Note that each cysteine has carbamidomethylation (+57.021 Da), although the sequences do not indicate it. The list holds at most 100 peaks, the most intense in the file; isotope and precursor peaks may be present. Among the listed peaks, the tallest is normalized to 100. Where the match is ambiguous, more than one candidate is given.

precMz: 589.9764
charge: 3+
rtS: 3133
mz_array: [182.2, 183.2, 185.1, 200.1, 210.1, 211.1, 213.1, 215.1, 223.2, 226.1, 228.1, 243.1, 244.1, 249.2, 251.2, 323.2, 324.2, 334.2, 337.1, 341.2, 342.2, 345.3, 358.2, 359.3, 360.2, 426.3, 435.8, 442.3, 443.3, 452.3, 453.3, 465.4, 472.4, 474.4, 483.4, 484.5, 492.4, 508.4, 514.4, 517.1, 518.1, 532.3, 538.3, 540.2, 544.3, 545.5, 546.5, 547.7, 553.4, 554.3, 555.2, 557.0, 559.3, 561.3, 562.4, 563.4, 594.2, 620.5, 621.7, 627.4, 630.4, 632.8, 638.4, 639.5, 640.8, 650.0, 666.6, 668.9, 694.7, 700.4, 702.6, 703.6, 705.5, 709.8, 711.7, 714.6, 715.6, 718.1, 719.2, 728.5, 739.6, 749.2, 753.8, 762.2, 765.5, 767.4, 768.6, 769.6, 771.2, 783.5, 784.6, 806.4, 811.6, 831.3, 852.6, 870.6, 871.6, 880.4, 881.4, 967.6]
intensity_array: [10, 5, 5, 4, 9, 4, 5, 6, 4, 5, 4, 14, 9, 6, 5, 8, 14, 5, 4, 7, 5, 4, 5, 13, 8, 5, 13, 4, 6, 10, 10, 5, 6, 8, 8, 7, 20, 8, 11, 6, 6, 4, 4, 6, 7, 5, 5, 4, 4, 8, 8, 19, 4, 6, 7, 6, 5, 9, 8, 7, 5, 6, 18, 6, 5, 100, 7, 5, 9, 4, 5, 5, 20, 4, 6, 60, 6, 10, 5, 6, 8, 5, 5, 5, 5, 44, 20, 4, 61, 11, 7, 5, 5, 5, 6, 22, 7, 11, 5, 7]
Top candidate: QVLEGEEISYKFTPK
Confidence: 99%
Competing matches: none found
Molecular formula: C81H126N18O26; Theoretical neutral mass: 1766.9091 Da; Precursor error: -1.0 ppm; Share of listed intensity explained: 52%; Backbone bonds with an ion: 9 of 14; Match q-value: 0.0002; Source protein: Lamin-B2 (JEQ12_016513, A0A836A635); Location: 488-502
Marked peaks: b3-NH3 (324.2), b3 (341.2), y3 (345.3), y7 2+ (435.8), b4-H2O (452.3), b4-NH3 (453.3), y4-H2O (474.4), y4 (492.4), y13 3+ (514.4), y9 2+ (557.0), y5 (620.5), b6-H2O (638.4), b6-H2O 13C (639.5), y11 2+ (650.0), y12-H2O 2+ (705.5), y12 2+ (714.6), y6-H2O (765.5), b7-H2O (767.4), b7-H2O 13C (768.6), y13 2+ (771.2), y6 (783.5), y6 13C (784.6), y7 (870.6), y7 13C (871.6)

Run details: This one is from Ovis aries. Conditions of this sample: strain: Ile-de-France; material: granulosa cells from preovulatory follicles; fraction: gel band 1. Cleavage enzyme: trypsin. Run on LTQ Orbitrap Velos. Fragment masses are of low resolution, good to about 0.5 m/z.